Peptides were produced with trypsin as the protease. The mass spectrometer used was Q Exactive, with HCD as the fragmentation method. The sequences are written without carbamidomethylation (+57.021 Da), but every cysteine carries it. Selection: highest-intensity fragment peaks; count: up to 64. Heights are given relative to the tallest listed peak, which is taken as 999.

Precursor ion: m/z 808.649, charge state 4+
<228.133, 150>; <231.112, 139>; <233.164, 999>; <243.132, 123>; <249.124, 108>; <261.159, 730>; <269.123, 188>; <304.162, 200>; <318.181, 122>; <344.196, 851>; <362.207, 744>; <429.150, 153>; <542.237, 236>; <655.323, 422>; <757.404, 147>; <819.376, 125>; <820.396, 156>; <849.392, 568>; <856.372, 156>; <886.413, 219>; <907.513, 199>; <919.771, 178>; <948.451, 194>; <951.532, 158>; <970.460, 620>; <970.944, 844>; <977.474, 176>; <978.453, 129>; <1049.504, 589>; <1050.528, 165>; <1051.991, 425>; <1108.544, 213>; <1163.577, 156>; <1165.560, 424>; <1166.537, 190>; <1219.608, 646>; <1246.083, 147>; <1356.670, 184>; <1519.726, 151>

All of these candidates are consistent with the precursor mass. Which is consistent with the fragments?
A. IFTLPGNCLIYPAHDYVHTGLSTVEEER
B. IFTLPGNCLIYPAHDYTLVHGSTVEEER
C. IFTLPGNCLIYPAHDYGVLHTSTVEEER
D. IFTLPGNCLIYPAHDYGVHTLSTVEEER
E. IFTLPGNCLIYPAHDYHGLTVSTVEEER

The answer is E, IFTLPGNCLIYPAHDYHGLTVSTVEEER.

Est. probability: 0.99
Peak assignments: int. FT-H2O at 231.112; a2 at 233.164; int. FT at 249.124; b2 at 261.159; int. PGN at 269.123; y2 at 304.162; b3-H2O at 344.196; b3 at 362.207; int. PGNCL at 542.237; int. PGNCLI at 655.323; y7 at 849.392; y15²⁺ at 886.413; y24³⁺ at 919.771; y8 at 948.451; y17²⁺ at 970.460; y9 at 1049.504; y18²⁺ at 1051.991; y19²⁺ at 1108.544; y11 at 1219.608; y12 at 1356.670; y13 at 1519.726